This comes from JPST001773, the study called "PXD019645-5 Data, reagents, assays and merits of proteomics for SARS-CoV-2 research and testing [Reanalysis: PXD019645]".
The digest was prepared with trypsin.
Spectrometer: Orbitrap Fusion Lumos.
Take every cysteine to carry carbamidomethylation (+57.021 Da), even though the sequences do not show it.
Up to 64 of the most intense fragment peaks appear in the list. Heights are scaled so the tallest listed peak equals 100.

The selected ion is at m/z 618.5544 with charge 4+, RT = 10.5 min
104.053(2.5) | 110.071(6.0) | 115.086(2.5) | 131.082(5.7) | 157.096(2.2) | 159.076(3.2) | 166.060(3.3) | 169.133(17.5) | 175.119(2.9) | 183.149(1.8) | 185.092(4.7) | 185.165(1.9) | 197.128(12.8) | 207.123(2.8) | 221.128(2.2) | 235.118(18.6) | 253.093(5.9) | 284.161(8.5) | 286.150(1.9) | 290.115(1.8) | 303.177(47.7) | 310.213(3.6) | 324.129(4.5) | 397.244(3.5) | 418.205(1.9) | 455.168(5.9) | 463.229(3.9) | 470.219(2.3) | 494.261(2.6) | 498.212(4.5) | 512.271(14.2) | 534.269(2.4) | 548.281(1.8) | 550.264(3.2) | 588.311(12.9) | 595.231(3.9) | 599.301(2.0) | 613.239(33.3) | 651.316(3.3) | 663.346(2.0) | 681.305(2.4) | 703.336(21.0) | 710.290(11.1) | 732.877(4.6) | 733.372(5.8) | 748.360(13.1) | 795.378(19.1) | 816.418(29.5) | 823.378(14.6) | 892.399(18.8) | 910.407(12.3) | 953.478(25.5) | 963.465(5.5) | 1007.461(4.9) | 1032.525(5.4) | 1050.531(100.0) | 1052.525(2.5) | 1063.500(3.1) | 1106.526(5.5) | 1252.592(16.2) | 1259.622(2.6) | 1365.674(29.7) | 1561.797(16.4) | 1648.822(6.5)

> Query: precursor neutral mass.
Take the m/z, subtract 1.00728, multiply what remains by 4, and you get 2470.188 Da.

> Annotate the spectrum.
y9 (1050.531); y2 (303.177); b6 (613.239); y12 (1365.674); y7 (816.418); y8 (953.478); y6 (703.336); a8 (795.378); b9-18 (892.399); PH internal (235.118); PV-28 internal (169.133); y14 (1561.797); y11 (1252.592); b8 (823.378); PVLSD internal (512.271); y5 (588.311); PV internal (197.128); b9 (910.407); b7 (710.290); SPV internal (284.161); y15 (1648.822); immonium H (110.071); MAHD internal (455.168); HD internal (253.093); y13^2+ iso1 (733.372); a2 (131.082); b11 (1106.526); y9-18 (1032.525); b10 (1007.461); SP internal (185.092); y13^2+ (732.877); b5 (498.212); AHD internal (324.129); HDPI internal (463.229); b6-18 (595.231); PVL internal (310.213); ISPV internal (397.244); b2 (159.076); y1 (175.119); PH-28 internal (207.123); immonium M (104.053); PHLDA internal (534.269); a5 (470.219); SP-28 internal (157.096); y2-17 (286.150); y3 (418.205); b3 (290.115)

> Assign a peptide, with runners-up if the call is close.
SAMAHDPISPVLSDPHLDAVDQR
Match confidence: near certain

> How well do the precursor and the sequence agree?
Error -1.0 ppm vs. calculated m/z 618.5550.

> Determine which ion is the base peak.
m/z 1050.531 is identified as y9, representing the last 9 residues (PHLDAVDQR), charge 1+.

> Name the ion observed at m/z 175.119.
The peak at m/z 175.119 is the ion y1, which here means the last residue (R), charge 1+.

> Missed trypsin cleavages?
Zero missed sites.